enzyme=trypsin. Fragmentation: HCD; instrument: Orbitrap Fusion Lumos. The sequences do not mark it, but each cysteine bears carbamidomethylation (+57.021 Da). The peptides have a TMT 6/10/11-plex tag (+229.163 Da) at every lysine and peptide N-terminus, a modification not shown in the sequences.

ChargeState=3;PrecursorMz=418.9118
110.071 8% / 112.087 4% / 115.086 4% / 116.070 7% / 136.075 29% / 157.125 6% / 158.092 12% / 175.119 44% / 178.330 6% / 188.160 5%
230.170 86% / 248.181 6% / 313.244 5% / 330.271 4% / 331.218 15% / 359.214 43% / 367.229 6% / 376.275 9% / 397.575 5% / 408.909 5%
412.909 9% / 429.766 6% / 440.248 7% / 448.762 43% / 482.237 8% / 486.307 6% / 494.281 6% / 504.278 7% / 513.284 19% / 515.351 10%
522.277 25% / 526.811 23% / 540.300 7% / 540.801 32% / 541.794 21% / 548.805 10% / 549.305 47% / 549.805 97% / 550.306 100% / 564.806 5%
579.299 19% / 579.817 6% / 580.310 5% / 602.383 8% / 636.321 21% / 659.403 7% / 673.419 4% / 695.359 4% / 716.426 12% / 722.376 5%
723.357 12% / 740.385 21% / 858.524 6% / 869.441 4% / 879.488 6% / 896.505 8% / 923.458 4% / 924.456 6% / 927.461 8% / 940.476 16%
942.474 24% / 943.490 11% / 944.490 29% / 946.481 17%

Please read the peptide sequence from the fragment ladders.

A neutral mass of 1253.714 Da follows from the precursor at m/z 418.9118 with charge 3+.

The b ions, taken from the N-terminus, build up from a proton (1.007):
b1 359.214: +358.207 = E with the terminal +229.16
b2 522.277: +163.063 = Y
b3 579.299: +57.022 = G
b4 636.321: +57.022 = G
b5 723.357: +87.036 = S
What is left from the last b ion to MH+ less water: 513.35 = possibly K(+229.16) + R (order not shown)

Combined: EYGGS<gap 513.35>. These steps give only the mass of each gap.

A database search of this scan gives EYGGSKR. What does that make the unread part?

513.35 = K[+229.1629]R (calculated 513.359)
Whole peptide: calculated 1253.713 Da, measured 1253.714.

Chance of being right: 99%
Explained peaks: 112.087 imm R-NH3; 136.075 imm Y; 158.092 y1-NH3+; 175.119 y1+; 230.170 tag ion; 331.218 a1+; 359.214 b1+; 367.229 y5++; 412.909 parent-H2O+++; 440.248 y6-NH3++; 448.762 y6++; 494.281 a2+; 515.351 y2-NH3+; 522.277 b2+; 540.801 b6++; 579.299 b3+; 602.383 y3-NH3+; 636.321 b4+; 659.403 y4-NH3+; 695.359 a5+; 716.426 y5-NH3+; 723.357 b5+; 879.488 y6-NH3+; 896.505 y6+